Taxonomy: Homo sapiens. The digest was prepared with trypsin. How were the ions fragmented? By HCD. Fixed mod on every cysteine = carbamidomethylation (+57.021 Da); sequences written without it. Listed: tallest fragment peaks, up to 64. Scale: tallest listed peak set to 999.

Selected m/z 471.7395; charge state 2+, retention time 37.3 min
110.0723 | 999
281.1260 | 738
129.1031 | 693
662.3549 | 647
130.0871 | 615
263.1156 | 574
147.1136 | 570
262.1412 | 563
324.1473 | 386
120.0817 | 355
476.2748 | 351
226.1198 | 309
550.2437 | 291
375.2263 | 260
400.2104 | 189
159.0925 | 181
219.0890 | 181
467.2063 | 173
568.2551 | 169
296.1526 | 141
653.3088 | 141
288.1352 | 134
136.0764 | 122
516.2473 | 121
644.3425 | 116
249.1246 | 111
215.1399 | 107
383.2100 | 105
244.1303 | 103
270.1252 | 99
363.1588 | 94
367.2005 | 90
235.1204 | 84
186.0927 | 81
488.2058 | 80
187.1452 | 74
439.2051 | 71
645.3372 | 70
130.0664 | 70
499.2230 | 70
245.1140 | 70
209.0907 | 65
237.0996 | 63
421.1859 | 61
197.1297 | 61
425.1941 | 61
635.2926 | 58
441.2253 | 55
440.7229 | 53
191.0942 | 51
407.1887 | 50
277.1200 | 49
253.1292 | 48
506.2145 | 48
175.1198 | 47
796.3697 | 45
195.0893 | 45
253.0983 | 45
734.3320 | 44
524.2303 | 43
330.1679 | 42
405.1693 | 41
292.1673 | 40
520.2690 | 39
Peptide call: (+42.01)-THWTLDK
Certainty: high, 99%
Molecular formula: C43H63N11O13 | Theoretical neutral mass: 941.4607 Da | Error: +4.0 ppm | Matched intensity: 75% | Bond coverage: 6 of 6 | Precursor neutral mass: 941.464 Da | Order taken from the database: none
Labelled peaks:
- 147.1136: y1
- 262.1412: y2
- 375.2263: y3
- 476.2748: y4
- 662.3549: y5
- 400.2104: y6++
- 281.1260: b2
- 467.2063: b3
- 568.2551: b4
- 796.3697: b6
- 129.1031: y1-H2O
- 130.0871: y1-NH3
- 244.1303: y2-H2O
- 245.1140: y2-NH3
- 644.3425: y5-H2O
- 263.1156: b2-H2O
- 550.2437: b4-H2O
- 253.1292: a2
- 187.1452: TL-CO internal
- 197.1297: TL-H2O internal
- 215.1399: TL internal
- 270.1252: WT-H2O internal
- 288.1352: WT internal
- 296.1526: HW-CO internal
- 324.1473: HW internal
- 330.1679: TLD internal
- 425.1941: HWT internal
- 516.2473: WTLD internal
- 110.0723: H immonium
- 159.0925: W immonium